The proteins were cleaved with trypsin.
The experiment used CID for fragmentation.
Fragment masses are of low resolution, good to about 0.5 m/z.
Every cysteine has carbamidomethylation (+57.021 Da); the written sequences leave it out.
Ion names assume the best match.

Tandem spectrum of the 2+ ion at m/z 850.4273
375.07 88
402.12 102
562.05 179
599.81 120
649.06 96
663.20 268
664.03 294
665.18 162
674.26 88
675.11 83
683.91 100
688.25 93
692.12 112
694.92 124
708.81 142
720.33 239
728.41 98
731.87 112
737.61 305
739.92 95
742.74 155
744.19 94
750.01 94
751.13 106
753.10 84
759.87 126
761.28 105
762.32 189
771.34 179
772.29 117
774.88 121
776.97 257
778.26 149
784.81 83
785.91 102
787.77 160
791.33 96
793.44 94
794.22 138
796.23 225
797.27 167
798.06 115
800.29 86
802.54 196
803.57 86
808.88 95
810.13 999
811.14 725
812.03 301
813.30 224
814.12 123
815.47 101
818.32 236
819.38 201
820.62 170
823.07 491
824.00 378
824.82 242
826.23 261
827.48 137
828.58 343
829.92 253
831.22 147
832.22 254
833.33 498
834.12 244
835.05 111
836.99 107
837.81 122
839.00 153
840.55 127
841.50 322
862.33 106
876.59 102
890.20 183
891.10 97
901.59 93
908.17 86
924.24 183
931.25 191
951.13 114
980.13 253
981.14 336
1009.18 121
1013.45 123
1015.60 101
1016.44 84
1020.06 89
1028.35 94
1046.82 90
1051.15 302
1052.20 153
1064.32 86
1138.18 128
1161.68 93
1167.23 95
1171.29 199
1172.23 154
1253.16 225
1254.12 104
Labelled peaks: {"y4": 562.05, "b6": 649.06, "y5": 663.20, "b8": 776.97, "y6": 810.13, "precursor-H2O++": 841.50, "b9": 890.20, "b9 M+1": 891.10, "y8": 980.13, "y9": 1051.15, "y9 M+1": 1052.20, "b11": 1138.18, "y11": 1253.16, "y11 M+1": 1254.12}
Best candidate: LGIYSDAGIFTCQVR (near certain)
Elemental formula: C75H118N20O23S; Monoisotopic mass: 1698.8399 Da; Mass error: +0.1 ppm; Bonds covered: 7 of 14; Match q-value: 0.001; Stretches of unproven order: L1-Y4, S5-D6, C12-R15